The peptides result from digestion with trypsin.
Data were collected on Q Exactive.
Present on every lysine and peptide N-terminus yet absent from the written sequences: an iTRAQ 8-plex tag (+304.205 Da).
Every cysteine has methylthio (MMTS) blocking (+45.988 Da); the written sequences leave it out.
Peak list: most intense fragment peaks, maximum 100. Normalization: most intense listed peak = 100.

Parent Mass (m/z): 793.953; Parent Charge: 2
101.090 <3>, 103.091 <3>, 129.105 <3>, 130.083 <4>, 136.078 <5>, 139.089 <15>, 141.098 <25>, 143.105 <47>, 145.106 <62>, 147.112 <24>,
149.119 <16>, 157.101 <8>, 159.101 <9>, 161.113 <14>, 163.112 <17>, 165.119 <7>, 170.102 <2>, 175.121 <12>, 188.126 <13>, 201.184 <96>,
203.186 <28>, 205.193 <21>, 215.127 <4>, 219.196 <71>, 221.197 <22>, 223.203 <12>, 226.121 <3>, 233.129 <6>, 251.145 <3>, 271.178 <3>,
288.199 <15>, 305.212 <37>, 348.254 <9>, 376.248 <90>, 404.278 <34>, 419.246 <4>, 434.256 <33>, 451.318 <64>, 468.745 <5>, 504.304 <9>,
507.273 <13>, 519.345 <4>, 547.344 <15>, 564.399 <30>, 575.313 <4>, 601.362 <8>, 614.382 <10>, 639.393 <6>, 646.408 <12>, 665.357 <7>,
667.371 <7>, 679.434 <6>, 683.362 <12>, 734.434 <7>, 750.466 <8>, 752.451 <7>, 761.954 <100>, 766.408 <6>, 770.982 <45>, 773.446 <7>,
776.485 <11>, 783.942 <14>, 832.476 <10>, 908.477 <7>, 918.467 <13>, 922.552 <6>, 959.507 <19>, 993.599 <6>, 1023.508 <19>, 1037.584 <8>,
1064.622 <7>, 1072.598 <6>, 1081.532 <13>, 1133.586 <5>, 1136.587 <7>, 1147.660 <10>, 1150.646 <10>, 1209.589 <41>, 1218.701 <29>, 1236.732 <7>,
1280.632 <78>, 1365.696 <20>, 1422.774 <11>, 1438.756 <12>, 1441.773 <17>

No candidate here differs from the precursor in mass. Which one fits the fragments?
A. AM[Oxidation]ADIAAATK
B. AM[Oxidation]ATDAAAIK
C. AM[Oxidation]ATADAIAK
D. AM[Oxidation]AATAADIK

AM[Oxidation]AATAADIK, listed as D. Count the b and y ions that match: 5 for A, 7 for B, 6 for C and 13 for D.

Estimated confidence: 99%
Peak annotations: {"cleaved tag": 305.212, "a1": 348.254, "b1": 376.248, "y1": 451.318, "y2": 564.399, "b4-CH4SO": 601.362, "b4": 665.357, "y3": 679.434, "y4": 750.466, "prec-CH4SO++": 761.954, "b5": 766.408, "b6-CH4SO": 773.446, "b7": 908.477, "y6": 922.552, "b8-CH4SO": 959.507, "y7": 993.599, "b8": 1023.508, "y8": 1064.622, "b9-CH4SO": 1072.598, "b9": 1136.587, "y9-CH4SO": 1147.660}